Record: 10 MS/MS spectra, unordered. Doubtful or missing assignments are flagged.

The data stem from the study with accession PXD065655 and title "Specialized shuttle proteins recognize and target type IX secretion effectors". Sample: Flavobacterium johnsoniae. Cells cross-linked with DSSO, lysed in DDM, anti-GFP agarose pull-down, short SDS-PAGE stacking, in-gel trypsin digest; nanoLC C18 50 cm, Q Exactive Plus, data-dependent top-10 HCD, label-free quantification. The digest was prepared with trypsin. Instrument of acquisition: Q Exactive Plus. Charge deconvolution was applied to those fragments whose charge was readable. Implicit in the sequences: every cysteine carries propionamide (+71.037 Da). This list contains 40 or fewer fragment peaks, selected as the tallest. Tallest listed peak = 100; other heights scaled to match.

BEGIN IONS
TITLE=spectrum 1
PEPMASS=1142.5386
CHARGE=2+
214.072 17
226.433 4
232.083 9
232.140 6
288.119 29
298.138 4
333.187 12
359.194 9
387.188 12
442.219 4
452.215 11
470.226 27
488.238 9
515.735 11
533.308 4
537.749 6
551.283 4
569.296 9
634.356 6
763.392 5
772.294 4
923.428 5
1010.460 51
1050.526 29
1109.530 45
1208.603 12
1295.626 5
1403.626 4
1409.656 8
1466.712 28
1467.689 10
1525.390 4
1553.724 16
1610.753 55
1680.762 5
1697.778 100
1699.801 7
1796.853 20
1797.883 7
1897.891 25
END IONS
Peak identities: y2+ (232.140) | y3+ (333.187) | y5+ (533.308) | y8+ (923.428) | y9+ (1010.460) | y10+ (1109.530) | y11+ (1208.603) | y12+ (1295.626) | y13+ (1409.656) | y14+ (1466.712) | y15+ (1553.724) | y16+ (1610.753) | y17+ (1697.778) | y18+ (1796.853) | y19+ (1897.891) | b3+ (288.119) | b4+ (387.188) | b5+ (488.238) | y17-NH3+ (1680.762) | b5-H2O+ (470.226) | b6-H2O+ (569.296) | a4+ (359.194)
Proposed sequence: TADVTVSGSGNSVVSCESSLTGR [99%]
Elemental formula: C90H154N28O39S; Theoretical neutral mass: 2283.0649 Da; Precursor mass error: -1.0 ppm; Cleavages seen: 16 of 22; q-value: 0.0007; Protein match: Putative auto-transporter adhesin, head GIN domain (SAMN05444388_115106, A0A1M5V383); Species: Flavobacterium johnsoniae; Neutral mass: 2283.063 Da

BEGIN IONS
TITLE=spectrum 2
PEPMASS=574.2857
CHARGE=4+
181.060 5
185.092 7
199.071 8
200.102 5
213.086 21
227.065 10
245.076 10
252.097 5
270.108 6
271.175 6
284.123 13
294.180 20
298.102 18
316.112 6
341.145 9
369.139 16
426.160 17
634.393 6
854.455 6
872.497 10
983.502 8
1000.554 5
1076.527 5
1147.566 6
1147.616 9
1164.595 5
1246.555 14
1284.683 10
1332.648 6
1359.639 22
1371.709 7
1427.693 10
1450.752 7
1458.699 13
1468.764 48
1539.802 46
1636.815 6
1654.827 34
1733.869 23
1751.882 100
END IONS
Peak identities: y2+ (294.180) | y6+ (634.393) | y8+ (872.497) | y9+ (1000.554) | y10+ (1147.616) | y11+ (1284.683) | y12+ (1371.709) | y13+ (1468.764) | y14+ (1539.802) | y15+ (1654.827) | y16+ (1751.882) | b2+ (245.076) | b3+ (316.112) | y13-H2O+ (1450.752) | y15-H2O+ (1636.815) | y16-H2O+ (1733.869) | b2-H2O+ (227.065) | b3-H2O+ (298.102) | b4-H2O+ (369.139) | b5-H2O+ (426.160) | prec++ (1147.566) | PS internal (185.092) | AAG internal (200.102) | PD internal (213.086) | PDA internal (284.123)
Proposed sequence: EDAAGVPDAPSHFQHTAGLVFK [99%]
Elemental formula: C103H152N28O32; Theoretical neutral mass: 2293.1127 Da; Precursor mass error: +0.4 ppm; Cleavages seen: 13 of 21; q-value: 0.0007; Protein match: Cell envelope biogenesis protein OmpA (BKM63_04650, A0A1J7CPQ2); Species: Flavobacterium johnsoniae; Neutral mass: 2293.114 Da

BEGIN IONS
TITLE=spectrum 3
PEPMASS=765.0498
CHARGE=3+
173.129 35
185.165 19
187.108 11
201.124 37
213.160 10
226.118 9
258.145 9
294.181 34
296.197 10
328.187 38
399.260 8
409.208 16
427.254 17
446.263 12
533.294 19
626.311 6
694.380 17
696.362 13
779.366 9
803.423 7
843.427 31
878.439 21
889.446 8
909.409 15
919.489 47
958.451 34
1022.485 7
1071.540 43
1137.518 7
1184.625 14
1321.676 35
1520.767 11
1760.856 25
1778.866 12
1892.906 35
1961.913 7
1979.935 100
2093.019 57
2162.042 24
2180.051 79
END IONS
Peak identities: y4+ (446.263) | y5+ (533.294) | y6+ (696.362) | y7+ (843.427) | y8+ (958.451) | y9+ (1071.540) | y10+ (1184.625) | y11+ (1321.676) | y13+ (1520.767) | y15++ (889.446) | y16+ (1892.906) | y17+ (1979.935) | y18+ (2093.019) | y19+ (2180.051) | b2+ (201.124) | b15+ (1760.856) | y2-H2O+ (258.145) | y17-H2O+ (1961.913) | y19-H2O+ (2162.042) | b3-H2O+ (296.197) | b6-H2O+ (626.311) | a2+ (173.129)
Proposed sequence: ISLSDQEAQHLLDFYSGLEK [99%]
Elemental formula: C102H157N25O35; Theoretical neutral mass: 2292.1274 Da; Precursor mass error: +0.1 ppm; Cleavages seen: 14 of 19; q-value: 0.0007; Protein match: Alkaline phosphatase (SAMN05444388_104403, A0A1M5N3B6); Species: Flavobacterium johnsoniae; Neutral mass: 2292.128 Da

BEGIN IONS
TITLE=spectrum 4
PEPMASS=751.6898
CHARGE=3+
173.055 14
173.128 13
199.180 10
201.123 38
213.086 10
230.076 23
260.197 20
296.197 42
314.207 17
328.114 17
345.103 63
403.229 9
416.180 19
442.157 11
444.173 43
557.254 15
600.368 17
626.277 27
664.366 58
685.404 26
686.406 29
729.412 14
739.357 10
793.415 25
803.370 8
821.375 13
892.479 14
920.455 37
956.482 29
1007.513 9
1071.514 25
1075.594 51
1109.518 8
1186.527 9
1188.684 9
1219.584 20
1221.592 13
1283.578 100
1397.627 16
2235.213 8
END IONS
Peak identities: y2+ (260.197) | y6+ (664.366) | y7+ (793.415) | y8+ (956.482) | y9+ (1071.514) | y10+ (1186.527) | y11+ (1283.578) | y12+ (1397.627) | b2+ (173.055) | b3+ (230.076) | b4+ (345.103) | b5+ (444.173) | b6+ (557.254) | y6-CH4SO+ (600.368) | y7-CH4SO+ (729.412) | y8-CH4SO+ (892.479) | y11-CH4SO+ (1219.584) | b7-H2O+ (626.277) | b8-H2O+ (739.357) | a5+ (416.180) | IS-CO internal (173.128) | IS internal (201.123) | PD internal (213.086) | ISL-H2O internal (296.197) | ISL internal (314.207) | PDD internal (328.114) | NPDD internal (442.157)
Proposed sequence: DGGDVISLVNPDDYEGM[+15.9949]TVLK [99%]
Elemental formula: C96H153N23O37S; Theoretical neutral mass: 2252.0518 Da; Precursor mass error: -1.9 ppm; Cleavages seen: 13 of 20; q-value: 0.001; Protein match: TonB-linked outer membrane protein, SusC/RagA family (SAMN05444388_10228, A0A1M5IBV6); Species: Flavobacterium johnsoniae; Neutral mass: 2252.048 Da

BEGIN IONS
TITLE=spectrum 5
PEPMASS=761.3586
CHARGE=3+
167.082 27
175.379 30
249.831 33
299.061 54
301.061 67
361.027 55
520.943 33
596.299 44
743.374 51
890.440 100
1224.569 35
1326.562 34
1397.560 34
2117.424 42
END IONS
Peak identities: y5+ (596.299) | y6+ (743.374) | y7+ (890.440) | y11+ (1224.569)
Proposed sequence: ETENVLSPSTGGGYFFANYTK [60%]
Neutral mass: 2281.054 Da

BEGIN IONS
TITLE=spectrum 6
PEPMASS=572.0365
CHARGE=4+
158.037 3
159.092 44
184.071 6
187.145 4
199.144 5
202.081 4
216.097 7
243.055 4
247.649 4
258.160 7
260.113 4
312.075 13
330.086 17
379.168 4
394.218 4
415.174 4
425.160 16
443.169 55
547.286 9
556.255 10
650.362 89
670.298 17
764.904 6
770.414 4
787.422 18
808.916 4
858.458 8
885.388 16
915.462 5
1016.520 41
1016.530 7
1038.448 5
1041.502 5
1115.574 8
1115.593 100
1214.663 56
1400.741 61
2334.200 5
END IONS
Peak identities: nothing assigned
Proposed sequence: unknown
Neutral mass: 2284.117 Da

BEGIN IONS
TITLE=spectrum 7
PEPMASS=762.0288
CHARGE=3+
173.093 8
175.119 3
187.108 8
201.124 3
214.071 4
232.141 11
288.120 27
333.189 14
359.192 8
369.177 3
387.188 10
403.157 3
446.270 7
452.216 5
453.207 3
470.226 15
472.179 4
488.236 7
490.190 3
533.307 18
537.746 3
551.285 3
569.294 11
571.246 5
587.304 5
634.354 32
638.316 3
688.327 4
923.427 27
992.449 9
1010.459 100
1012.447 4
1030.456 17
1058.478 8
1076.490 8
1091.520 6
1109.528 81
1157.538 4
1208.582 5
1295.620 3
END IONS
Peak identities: y1+ (175.119) | y2+ (232.141) | y3+ (333.189) | y4+ (446.270) | y5+ (533.307) | y8+ (923.427) | y9+ (1010.459) | y10+ (1109.528) | y12+ (1295.620) | b2+ (173.093) | b3+ (288.120) | b4+ (387.188) | b5+ (488.236) | b6+ (587.304) | b12+ (1076.490) | y8-H2O++ (453.207) | y9-H2O+ (992.449) | y10-H2O+ (1091.520) | b4-H2O+ (369.177) | b5-H2O+ (470.226) | b6-H2O+ (569.294) | b12-H2O+ (1058.478) | b13-H2O+ (1157.538) | a4+ (359.192) | VS internal (187.108) | VT internal (201.124)
Proposed sequence: TADVTVSGSGNSVVSCESSLTGR [99%]
Elemental formula: C90H154N28O39S; Theoretical neutral mass: 2283.0649 Da; Precursor mass error: -0.1 ppm; Cleavages seen: 15 of 22; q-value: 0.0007; Protein match: Putative auto-transporter adhesin, head GIN domain (SAMN05444388_115106, A0A1M5V383); Species: Flavobacterium johnsoniae; Neutral mass: 2283.065 Da

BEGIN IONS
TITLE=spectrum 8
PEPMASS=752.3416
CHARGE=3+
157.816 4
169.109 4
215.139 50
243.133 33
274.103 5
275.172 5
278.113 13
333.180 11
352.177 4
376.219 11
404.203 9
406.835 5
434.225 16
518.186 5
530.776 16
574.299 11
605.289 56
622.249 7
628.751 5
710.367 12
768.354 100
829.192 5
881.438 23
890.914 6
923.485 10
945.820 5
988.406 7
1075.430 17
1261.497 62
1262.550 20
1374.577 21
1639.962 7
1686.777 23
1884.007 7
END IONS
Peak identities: y2+ (275.172) | y3+ (376.219) | y6+ (605.289) | y7+ (768.354) | y8+ (881.438) | b9+ (988.406) | b10+ (1075.430) | b12+ (1261.497) | b13+ (1374.577) | b12-H2O++ (622.249) | SEG internal (274.103) | YGG internal (278.113)
Proposed sequence: LDHSEGSFDSADLIYGGDTQK [90%]
Elemental formula: C96H143N25O38; Theoretical neutral mass: 2254.0026 Da; Precursor mass error: +0.2 ppm; Cleavages seen: 8 of 20; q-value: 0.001; Protein match: RagB/SusD domain protein (Fjoh_0404, A5FMX2); Species: Flavobacterium johnsoniae; Neutral mass: 2254.003 Da

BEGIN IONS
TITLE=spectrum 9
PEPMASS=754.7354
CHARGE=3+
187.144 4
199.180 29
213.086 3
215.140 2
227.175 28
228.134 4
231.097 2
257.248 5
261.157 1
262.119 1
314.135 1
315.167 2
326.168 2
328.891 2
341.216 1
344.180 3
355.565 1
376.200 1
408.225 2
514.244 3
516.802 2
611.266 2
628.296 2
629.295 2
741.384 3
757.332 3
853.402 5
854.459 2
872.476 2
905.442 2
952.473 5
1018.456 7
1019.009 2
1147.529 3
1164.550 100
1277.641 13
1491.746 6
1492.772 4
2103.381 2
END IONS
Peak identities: y2+ (261.157) | y3+ (408.225) | y7+ (853.402) | y8+ (952.473) | y10+ (1164.550) | y11+ (1277.641) | y13+ (1491.746) | b2+ (227.175) | b8+ (872.476) | y10-NH3+ (1147.529) | b8-H2O+ (854.459) | a2+ (199.180) | TI-CO internal (187.144) | PD internal (213.086) | TI internal (215.140) | LN internal (228.134) | TE internal (231.097) | FN internal (262.119) | LNS internal (315.167) | IPD internal (326.168) | LLN internal (341.216) | ETI internal (344.180)
Proposed sequence: LLLNSTETIIPDVSKDDFNK [90%]
Elemental formula: C100H164N24O35; Theoretical neutral mass: 2261.1791 Da; Precursor mass error: +2.3 ppm; Cleavages seen: 9 of 19; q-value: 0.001; Neutral mass: 2261.184 Da

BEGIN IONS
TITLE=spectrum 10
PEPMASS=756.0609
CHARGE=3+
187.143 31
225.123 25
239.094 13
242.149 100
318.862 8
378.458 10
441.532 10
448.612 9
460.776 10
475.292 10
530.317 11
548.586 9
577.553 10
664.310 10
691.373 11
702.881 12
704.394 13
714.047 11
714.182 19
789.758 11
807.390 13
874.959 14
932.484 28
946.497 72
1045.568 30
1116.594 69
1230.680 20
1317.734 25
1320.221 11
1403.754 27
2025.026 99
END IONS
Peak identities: y6+ (704.394) | y8+ (946.497) | y9+ (1045.568) | y10+ (1116.594) | y13+ (1403.754) | y19+ (2025.026) | b2+ (242.149) | b2-NH3+ (225.123)
Proposed sequence: LQYNSGSISSLAVNQTEAQKK [90%]
Elemental formula: C96H160N28O35; Theoretical neutral mass: 2265.1601 Da; Precursor mass error: +0.3 ppm; Cleavages seen: 6 of 20; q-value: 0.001; Neutral mass: 2265.161 Da